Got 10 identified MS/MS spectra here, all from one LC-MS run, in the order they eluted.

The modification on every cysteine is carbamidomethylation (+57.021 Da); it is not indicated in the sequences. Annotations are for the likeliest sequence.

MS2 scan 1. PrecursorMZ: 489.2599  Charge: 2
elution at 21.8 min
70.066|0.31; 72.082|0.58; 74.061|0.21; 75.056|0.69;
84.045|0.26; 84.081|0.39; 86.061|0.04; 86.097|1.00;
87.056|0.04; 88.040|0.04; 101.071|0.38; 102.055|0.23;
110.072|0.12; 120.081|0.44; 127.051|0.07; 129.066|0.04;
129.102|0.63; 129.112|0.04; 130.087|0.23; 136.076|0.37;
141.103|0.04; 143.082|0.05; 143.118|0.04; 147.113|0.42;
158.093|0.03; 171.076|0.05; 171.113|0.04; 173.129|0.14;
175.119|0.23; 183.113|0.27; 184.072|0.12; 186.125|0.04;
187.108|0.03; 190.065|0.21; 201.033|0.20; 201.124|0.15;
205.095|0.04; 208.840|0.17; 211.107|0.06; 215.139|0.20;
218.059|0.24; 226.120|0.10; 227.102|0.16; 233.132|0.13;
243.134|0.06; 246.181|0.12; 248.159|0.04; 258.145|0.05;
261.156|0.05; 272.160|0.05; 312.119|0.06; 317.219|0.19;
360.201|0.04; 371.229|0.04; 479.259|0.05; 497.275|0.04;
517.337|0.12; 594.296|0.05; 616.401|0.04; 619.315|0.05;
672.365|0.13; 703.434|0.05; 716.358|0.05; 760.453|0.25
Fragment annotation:
147.113  y_1
246.181  y_2
317.219  y_3
517.337  y_5
616.401  y_6
703.434  y_7
760.453  y_8
218.059  b_2
129.102  y_1-H2O
130.087  y_1-NH3
190.065  a_2
272.160  internal SLA
371.229  internal VSLA
72.082  immonium V
84.081  immonium K-NH3
86.097  immonium L/I
Rank 1: GCGSVSLAVK (99%)

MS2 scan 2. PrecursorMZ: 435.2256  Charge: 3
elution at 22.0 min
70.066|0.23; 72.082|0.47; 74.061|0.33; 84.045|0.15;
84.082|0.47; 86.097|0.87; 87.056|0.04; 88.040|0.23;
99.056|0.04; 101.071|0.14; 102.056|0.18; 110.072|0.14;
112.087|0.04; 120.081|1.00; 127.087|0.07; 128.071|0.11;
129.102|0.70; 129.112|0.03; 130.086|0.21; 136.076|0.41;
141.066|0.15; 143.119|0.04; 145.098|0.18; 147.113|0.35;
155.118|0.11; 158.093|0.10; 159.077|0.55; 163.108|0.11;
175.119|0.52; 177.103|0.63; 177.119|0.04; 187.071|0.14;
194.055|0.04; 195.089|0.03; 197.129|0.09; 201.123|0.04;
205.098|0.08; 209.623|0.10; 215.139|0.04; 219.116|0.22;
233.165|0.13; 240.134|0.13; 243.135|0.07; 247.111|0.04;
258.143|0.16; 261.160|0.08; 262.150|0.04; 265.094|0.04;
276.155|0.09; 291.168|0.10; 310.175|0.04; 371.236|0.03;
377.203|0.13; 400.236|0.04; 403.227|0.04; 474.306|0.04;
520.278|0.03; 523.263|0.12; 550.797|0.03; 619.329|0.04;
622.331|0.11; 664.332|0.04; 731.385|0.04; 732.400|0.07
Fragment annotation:
147.113  y_1
74.061  y_1++
276.155  y_2
377.203  y_3
619.329  y_5
187.071  b_2
129.102  y_1-H2O
130.086  y_1-NH3
258.143  y_2-H2O
550.797  y_9-NH3++
88.040  a_1
159.077  a_2
84.045  immonium E-H2O
84.082  immonium K-NH3
86.097  immonium L/I
101.071  immonium Q
102.056  immonium E
Rank 1: DAQEKLELTEK (99%)

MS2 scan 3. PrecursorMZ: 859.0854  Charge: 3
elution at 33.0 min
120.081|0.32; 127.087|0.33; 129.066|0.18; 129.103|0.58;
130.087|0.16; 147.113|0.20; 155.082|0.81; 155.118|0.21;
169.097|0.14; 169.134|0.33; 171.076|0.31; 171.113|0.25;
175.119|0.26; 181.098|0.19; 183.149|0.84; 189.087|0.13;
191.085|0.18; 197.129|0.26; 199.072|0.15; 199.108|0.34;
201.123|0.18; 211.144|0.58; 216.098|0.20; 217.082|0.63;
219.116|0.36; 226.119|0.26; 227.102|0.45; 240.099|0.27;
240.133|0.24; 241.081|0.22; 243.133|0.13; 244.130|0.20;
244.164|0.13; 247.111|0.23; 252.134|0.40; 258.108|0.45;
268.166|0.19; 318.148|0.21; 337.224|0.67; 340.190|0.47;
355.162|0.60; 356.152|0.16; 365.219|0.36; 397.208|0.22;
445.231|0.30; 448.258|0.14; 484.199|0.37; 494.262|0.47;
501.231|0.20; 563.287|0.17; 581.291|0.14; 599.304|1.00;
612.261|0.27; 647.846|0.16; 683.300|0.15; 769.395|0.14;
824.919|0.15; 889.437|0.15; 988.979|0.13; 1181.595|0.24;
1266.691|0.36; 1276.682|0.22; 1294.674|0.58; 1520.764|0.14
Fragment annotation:
445.231  y_4
599.304  y_6
501.231  b_4
1181.595  b_10
1294.674  b_11
647.846  b_11++
1520.764  b_13
824.919  b_14++
889.437  b_15++
988.979  b_17++
217.082  y_2-H2O
581.291  y_6-H2O
240.133  b_2-H2O
484.199  b_4-NH3
612.261  b_5-NH3
1276.682  b_11-H2O
226.119  internal APG
252.134  internal PGP
268.166  internal GPL
340.190  internal LPE
355.162  internal PEQ
365.219  internal PGPL
397.208  internal GPLE
494.262  internal PGPLE
683.300  internal PEQEQA
Rank 1: EKENQDRPLALPEQEQAPGPLES (90%)

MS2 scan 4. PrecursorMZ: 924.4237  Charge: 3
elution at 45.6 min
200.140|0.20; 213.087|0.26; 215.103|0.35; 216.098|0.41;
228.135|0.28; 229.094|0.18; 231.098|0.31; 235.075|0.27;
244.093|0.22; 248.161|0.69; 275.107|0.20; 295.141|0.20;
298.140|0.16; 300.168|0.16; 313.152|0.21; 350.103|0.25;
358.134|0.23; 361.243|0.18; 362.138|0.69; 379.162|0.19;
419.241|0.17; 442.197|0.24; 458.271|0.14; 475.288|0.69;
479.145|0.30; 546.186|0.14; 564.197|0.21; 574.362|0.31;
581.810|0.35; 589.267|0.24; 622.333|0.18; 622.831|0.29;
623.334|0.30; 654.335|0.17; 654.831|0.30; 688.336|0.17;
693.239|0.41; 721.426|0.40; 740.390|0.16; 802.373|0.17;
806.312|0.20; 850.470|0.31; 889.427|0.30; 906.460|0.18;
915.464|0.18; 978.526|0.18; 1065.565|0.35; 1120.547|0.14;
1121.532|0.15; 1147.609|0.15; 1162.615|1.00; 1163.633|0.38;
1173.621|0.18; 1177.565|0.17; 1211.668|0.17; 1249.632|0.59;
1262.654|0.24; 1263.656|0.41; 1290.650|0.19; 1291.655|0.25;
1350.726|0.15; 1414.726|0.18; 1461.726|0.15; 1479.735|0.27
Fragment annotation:
248.161  y_2
361.243  y_3
475.288  y_4
574.362  y_5
721.426  y_6
850.470  y_7
978.526  y_8
1065.565  y_9
1162.615  y_10
581.810  y_10++
1249.632  y_11
1479.735  y_13
215.103  b_2
362.138  b_3
564.197  b_5
693.239  b_6
1461.726  y_13-H2O
298.140  b_3-CH4SO
546.186  b_5-H2O
200.140  internal IN-CO
213.087  internal ET-H2O
216.098  internal SQ
228.135  internal IN
229.094  internal NN
231.098  internal ET
235.075  internal M(ox)S
244.093  internal NE
295.141  internal PSQ-H2O
313.152  internal PSQ
350.103  internal M(ox)SD
358.134  internal NNE
442.197  internal PSQE
479.145  internal M(ox)SDE
589.267  internal PSQEF
688.336  internal PSQEFV
Rank 1: DVM(ox)SDEINNEETESPSQEFVNITK (99%)

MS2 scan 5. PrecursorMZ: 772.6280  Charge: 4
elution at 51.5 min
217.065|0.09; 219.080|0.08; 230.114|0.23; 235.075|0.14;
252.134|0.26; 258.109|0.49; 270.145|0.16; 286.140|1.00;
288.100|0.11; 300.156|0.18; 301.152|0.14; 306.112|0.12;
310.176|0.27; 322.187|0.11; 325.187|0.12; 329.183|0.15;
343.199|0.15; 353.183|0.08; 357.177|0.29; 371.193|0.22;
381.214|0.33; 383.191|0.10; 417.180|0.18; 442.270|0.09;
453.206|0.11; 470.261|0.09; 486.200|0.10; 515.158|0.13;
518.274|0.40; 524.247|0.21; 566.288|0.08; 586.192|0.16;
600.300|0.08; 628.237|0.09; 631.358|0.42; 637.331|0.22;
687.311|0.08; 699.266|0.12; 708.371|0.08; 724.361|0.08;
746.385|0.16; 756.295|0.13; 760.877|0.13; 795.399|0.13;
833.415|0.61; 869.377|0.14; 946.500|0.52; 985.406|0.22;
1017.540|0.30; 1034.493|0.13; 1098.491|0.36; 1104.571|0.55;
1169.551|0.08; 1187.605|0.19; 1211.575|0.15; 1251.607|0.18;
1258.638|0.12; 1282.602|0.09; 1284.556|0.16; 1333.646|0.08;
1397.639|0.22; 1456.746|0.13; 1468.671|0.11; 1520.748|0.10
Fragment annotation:
310.176  y_2
381.214  y_3
518.274  y_4
631.358  y_5
746.385  y_6
833.415  y_7
946.500  y_8
1017.540  y_9
1104.571  y_10
1251.607  y_11
1520.748  y_14
760.877  y_14++
286.140  b_3
357.177  b_4
470.261  b_5
1187.605  y_11-CH4SO
1258.638  y_12-CH4SO
1456.746  y_14-CH4SO
329.183  a_4
442.270  a_5
217.065  internal M(ox)S-H2O
219.080  internal AM(ox)
230.114  internal TQ
235.075  internal M(ox)S
252.134  internal PTA-H2O
258.109  internal ADA
270.145  internal PTA
288.100  internal AM(ox)S-H2O
300.156  internal DAL
301.152  internal TQA
306.112  internal AM(ox)S
322.187  internal LHA
325.187  internal LTQ-H2O
343.199  internal LTQ
371.193  internal ADAL
417.180  internal PTAM(ox)
515.158  internal HM(ox)DD
Rank 1: VADALTQAVAHM(ox)DDLPTAM(ox)SALSDLHAYK (99%)

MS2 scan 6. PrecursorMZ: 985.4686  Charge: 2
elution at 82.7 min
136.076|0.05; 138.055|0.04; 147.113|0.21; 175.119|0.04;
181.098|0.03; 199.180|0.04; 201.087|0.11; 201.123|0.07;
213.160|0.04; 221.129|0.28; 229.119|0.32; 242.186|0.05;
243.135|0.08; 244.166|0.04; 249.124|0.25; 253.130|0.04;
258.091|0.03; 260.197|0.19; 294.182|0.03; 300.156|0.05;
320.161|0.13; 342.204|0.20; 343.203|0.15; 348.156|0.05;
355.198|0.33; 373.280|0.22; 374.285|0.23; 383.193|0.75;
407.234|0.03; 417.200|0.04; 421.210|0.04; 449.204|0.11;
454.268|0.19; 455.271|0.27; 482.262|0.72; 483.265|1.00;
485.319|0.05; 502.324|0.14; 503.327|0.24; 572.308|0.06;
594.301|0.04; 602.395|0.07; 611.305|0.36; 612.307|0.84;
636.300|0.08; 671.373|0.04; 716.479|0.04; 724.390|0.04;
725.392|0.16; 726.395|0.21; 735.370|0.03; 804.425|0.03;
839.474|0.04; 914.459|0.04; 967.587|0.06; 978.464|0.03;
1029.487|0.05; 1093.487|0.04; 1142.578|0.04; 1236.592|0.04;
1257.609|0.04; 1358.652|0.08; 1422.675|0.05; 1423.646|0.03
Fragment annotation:
147.113  y_1
260.197  y_2
407.234  y_3
636.300  y_5
735.370  y_6
978.464  y_8
1093.487  y_9
249.124  b_2
320.161  b_3
449.204  b_4
242.186  y_2-H2O
572.308  y_5-CH4SO
671.373  y_6-CH4SO
914.459  y_8-CH4SO
1029.487  y_9-CH4SO
1142.578  y_10-CH4SO
1358.652  y_12-CH4SO
221.129  a_2
421.210  a_4
Rank 1: TFAEVTDLDNEVNDM(ox)LK (90%)

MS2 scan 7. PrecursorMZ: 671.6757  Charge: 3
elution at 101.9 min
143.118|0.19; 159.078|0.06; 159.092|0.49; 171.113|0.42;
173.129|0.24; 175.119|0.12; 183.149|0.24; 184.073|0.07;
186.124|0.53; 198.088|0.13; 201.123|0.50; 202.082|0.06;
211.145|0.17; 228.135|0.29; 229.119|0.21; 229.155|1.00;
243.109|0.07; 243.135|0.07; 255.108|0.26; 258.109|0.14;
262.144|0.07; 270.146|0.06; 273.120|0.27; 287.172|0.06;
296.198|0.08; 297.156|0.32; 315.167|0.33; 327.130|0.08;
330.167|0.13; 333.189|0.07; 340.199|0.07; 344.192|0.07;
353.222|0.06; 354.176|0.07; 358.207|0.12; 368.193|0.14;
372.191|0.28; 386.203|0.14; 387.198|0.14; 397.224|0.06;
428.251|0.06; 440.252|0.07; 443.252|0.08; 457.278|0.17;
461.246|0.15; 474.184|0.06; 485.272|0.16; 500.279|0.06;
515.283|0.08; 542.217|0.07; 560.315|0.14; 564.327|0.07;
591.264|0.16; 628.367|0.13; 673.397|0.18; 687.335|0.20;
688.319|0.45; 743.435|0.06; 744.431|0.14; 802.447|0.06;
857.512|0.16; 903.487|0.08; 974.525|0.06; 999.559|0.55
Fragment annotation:
175.119  y_1
333.189  y_3
461.246  y_4
560.315  y_5
673.397  y_6
802.447  y_7
903.487  y_8
974.525  y_9
228.135  b_2
315.167  a_3
Rank 1: LNDAAAGLNQAATELVQASR (90%)

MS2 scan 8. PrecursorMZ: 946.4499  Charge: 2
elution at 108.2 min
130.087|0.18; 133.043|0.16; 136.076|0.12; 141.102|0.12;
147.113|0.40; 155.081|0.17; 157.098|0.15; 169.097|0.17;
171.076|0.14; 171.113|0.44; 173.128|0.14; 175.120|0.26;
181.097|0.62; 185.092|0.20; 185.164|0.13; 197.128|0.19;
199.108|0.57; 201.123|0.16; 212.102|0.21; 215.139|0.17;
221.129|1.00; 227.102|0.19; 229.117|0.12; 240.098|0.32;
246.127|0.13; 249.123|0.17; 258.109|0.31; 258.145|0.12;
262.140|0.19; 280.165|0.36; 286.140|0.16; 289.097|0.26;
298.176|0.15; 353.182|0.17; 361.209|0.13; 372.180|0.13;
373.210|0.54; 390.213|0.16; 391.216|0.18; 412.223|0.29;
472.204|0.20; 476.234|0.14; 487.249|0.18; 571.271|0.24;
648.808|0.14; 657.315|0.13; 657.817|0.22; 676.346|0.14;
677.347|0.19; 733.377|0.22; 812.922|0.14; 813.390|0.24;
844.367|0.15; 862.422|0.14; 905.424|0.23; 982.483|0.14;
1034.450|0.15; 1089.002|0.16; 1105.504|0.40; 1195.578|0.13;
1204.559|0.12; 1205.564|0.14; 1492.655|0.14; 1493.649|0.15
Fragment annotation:
147.113  y_1
373.210  y_3
487.249  y_4
862.422  y_7
258.109  b_2
130.087  y_1-NH3
258.145  y_2-H2O
240.098  b_2-H2O
353.182  b_3-H2O
Rank 1: EQLQDM(ox)GLVDLFNPEK (90%)
Another precursor seems to contribute: TFPTVNPSTGEVICQVAEGDKEDVDK (3+), giving b_2 249.123, y_2 262.140, y_3 361.209, y_4 476.234, y_6 733.377, y_8 905.424, y_10 1105.504, y_13 1492.655

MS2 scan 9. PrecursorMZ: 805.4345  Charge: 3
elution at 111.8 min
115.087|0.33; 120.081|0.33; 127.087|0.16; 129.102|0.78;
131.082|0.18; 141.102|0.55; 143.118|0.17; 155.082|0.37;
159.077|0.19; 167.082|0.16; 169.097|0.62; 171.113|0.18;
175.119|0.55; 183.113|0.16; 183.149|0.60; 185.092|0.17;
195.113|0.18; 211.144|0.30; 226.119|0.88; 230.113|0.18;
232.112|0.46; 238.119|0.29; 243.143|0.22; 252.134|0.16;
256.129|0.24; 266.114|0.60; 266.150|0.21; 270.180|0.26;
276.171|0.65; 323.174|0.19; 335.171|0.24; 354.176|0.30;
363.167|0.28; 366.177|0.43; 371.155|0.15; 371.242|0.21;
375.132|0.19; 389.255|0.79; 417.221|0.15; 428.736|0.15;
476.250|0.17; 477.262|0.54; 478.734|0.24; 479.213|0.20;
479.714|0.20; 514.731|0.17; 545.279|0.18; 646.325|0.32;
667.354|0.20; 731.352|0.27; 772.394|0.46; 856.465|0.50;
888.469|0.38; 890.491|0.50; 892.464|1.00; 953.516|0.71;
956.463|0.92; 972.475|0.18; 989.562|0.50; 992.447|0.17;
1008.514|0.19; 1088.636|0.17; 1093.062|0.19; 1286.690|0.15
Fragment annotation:
175.119  y_1
417.221  y_4
545.279  y_5
646.325  y_6
856.465  y_8
428.736  y_8++
953.516  y_9
477.262  y_9++
211.144  b_2
183.149  a_2
270.180  a_3
Rank 1: LPSPTSAPQQPASQAPPLTQGQGR (90%)
Another precursor seems to contribute: CVDM(ox)VVSELTATIR (2+), giving b_3 375.132, y_8 890.491, y_9 989.562, y_10 1088.636

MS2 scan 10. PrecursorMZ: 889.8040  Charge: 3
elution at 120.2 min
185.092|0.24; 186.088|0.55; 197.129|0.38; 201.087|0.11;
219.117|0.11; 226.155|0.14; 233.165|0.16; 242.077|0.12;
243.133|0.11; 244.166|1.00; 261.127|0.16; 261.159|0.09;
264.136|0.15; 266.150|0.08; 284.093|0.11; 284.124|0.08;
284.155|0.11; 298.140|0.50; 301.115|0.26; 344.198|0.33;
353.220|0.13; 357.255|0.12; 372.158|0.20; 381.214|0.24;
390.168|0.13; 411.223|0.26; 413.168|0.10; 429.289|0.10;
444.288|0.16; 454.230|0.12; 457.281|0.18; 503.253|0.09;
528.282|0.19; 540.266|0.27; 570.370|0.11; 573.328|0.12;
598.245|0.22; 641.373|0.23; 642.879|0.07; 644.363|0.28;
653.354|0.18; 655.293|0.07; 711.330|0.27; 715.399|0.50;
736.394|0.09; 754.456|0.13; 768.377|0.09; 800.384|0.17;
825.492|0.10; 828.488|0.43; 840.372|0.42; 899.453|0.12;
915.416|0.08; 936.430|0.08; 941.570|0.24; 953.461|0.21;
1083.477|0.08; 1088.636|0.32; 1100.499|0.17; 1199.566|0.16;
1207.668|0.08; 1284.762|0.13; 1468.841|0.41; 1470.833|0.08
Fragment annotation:
244.166  y_2
357.255  y_3
444.288  y_4
573.328  y_5
644.363  y_6
715.399  y_7
828.488  y_8
941.570  y_9
1088.636  y_10
1284.762  y_12
642.879  y_12++
1468.841  y_14
186.088  b_2
301.115  b_3
598.245  b_6
711.330  b_7
840.372  b_8
953.461  b_9
1100.499  b_10
1199.566  b_11
226.155  y_2-H2O
284.093  b_3-NH3
936.430  b_9-NH3
1083.477  b_10-NH3
185.092  internal PS
197.129  internal VP
201.087  internal AE
233.165  internal FI-CO
243.133  internal EL
261.127  internal LM(ox)
261.159  internal FI
284.124  internal ADP
298.140  internal PAE
344.198  internal PVF
372.158  internal ELM(ox)-H2O
381.214  internal VPSP
390.168  internal ELM(ox)
411.223  internal PAEL
413.168  internal DPAE
457.281  internal PVFI
503.253  internal LELM(ox)
528.282  internal PSPVF
540.266  internal PAELE
570.370  internal PVFIL
653.354  internal PAELEL
Rank 1: NADPAELELM(ox)VPSPVFILAAESLPK (99%)

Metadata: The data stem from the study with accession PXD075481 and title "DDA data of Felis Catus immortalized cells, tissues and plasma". The sample analysed here came from Felis catus. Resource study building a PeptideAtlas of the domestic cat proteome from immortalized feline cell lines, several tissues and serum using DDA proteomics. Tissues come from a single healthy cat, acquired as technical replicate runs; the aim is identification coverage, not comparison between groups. Sample details: material: brain tissue; health: healthy. Digestion protease: trypsin. MS/MS on Q Exactive HF, fragmentation by HCD.